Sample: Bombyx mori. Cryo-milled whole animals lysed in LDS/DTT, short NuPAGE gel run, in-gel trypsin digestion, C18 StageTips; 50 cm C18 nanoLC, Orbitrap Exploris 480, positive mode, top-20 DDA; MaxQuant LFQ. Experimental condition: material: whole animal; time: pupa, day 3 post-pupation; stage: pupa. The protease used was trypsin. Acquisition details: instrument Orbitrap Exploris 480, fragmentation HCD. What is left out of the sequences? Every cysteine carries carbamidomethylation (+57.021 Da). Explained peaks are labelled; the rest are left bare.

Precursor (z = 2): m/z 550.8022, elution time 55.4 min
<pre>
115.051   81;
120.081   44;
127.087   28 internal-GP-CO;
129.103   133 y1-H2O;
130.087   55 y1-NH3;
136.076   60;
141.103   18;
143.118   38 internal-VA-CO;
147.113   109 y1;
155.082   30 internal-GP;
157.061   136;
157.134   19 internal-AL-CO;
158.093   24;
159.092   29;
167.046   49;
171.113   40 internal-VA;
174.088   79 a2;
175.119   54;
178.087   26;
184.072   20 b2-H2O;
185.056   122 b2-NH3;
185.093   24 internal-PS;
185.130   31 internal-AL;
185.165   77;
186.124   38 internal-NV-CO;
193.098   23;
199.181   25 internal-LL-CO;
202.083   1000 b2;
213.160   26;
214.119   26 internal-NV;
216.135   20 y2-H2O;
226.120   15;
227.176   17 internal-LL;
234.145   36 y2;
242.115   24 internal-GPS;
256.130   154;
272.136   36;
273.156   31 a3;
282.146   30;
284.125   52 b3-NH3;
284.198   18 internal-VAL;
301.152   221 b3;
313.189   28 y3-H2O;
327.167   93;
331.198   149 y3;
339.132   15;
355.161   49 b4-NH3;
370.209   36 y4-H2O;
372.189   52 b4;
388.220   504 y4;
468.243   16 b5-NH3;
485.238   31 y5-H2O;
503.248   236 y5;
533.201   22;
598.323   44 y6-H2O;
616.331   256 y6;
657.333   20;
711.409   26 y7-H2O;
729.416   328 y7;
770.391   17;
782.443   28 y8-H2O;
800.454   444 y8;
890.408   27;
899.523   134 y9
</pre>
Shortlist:
* SNVALLDGPSK (confidence 0.99)
Formula: C47H81N13O17 | Theoretical neutral mass: 1099.5873 Da | Explained intensity: 81% | Bond coverage: 9 of 10 | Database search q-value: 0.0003 | Order not shown by the fragments: S1-N2